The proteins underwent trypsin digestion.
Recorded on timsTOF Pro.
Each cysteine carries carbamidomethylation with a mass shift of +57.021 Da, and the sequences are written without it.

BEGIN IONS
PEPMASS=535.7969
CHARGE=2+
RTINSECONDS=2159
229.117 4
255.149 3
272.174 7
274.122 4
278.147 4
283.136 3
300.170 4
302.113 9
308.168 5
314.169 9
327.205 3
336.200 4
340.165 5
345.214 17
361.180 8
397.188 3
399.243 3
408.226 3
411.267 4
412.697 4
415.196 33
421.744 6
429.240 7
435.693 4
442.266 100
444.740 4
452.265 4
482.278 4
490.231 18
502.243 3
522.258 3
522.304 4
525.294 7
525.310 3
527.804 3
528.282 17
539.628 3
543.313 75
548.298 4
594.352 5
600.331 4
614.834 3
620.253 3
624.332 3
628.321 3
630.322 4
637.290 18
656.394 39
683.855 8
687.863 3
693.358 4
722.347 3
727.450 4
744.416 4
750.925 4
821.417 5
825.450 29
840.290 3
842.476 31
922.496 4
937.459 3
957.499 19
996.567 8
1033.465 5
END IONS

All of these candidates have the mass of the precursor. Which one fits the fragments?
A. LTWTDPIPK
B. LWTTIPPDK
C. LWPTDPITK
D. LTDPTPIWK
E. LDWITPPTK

Answer: E
Matched b and y ion counts: 1 for A, 2 for B, 2 for C, 1 for D and 10 for E.

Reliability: confident
Marked peaks:
- b2, 229.117
- internal WI-CO, 272.174
- internal WI, 300.170
- internal DW, 302.113
- y3-H2O, 327.205
- y3, 345.214
- b3-H2O, 397.188
- b3, 415.196
- y7++, 421.744
- y4, 442.266
- y5-H2O, 525.310
- b4, 528.282
- y5, 543.313
- y6, 656.394
- y7-NH3, 825.450
- y7, 842.476
- y8, 957.499
Looks chimeric with: VHVLTHGLHYASSVFEGER, charge 4, m/z 535.27; its peaks: b3 336.200, y3 361.180, y5 637.290, b7 744.416